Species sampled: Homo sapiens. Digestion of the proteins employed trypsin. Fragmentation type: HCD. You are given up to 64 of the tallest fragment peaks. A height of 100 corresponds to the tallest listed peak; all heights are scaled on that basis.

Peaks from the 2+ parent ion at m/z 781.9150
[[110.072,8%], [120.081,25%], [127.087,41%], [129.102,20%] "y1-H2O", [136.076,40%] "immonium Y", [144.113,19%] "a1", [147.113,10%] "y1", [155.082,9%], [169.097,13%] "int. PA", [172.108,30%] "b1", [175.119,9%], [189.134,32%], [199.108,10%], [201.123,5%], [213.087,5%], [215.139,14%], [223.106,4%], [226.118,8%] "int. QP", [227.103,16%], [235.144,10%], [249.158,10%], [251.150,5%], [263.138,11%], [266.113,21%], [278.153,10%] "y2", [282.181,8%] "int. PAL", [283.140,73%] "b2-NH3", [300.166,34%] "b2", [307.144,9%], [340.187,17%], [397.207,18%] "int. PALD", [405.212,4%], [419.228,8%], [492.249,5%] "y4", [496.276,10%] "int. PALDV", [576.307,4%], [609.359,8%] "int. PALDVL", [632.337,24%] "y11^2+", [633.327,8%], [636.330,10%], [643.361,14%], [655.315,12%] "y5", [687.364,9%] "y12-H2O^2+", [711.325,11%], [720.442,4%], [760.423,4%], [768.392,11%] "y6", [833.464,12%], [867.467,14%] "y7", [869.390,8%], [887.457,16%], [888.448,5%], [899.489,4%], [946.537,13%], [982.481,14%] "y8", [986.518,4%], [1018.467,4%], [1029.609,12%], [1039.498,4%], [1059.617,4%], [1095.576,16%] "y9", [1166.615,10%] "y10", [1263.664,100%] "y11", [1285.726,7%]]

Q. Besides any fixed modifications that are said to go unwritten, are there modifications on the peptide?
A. Modified: yes (carbamylation on the N-terminus).

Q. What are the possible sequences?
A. (carb)-KQPALDVLYDVMK, 99%

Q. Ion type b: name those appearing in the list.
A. b1 and b2.